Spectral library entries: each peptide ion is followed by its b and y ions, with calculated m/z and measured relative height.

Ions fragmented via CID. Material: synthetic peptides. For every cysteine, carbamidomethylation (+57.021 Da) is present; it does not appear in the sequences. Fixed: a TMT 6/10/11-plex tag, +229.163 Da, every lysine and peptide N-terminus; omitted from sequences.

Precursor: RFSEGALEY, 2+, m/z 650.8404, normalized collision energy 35
311.124  2 (y2),
375.211  11 (b4^2),
386.271  3 (b1),
403.722  3 (b5^2),
439.240  18 (b6^2),
495.782  44 (b7^2),
533.340  2 (b2),
552.266  3 (y5),
560.303  100 (b8^2),
620.372  8 (b3),
749.414  7 (b4),
806.436  2 (b5),
877.473  14 (b6),
990.557  17 (b7),
1119.600  6 (b8)

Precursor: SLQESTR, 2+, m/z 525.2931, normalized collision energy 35
175.119  27 (y1),
246.624  3 (y4^2),
276.167  10 (y2),
310.654  5 (y5^2),
317.202  10 (b1),
363.199  63 (y3),
367.196  3 (y6^2),
430.286  22 (b2),
558.345  30 (b3),
620.300  15 (y5),
687.387  100 (b4),
733.384  19 (y6),
774.419  33 (b5),
875.467  40 (b6)

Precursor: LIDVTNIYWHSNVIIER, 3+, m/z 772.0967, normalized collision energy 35
304.162  2 (y2),
315.203  5 (y5^2),
343.254  20 (b1),
372.224  2 (y6^2),
415.740  4 (y7^2),
417.246  9 (y3),
456.338  12 (b2),
484.270  29 (y8^2),
530.330  20 (y4),
571.365  29 (b3),
577.309  18 (y9^2),
629.398  27 (y5),
658.841  23 (y10^2),
670.434  16 (b4),
715.383  20 (y11^2),
742.909  29 (b10^2),
743.441  100 (y6),
786.425  16 (b11^2),
830.473  75 (y7),
843.446  7 (b12^2),
872.462  20 (y14^2),
885.524  54 (b6),
892.980  14 (b13^2),
929.976  7 (y15^2),
949.522  21 (b14^2),
967.532  66 (y8),
986.518  12 (y16^2),
998.608  36 (b7),
1006.064  4 (b15^2),
1070.586  23 (b16^2),
1153.611  38 (y9),
1161.672  41 (b8),
1316.675  16 (y10),
1347.751  20 (b9),
1429.759  2 (y11)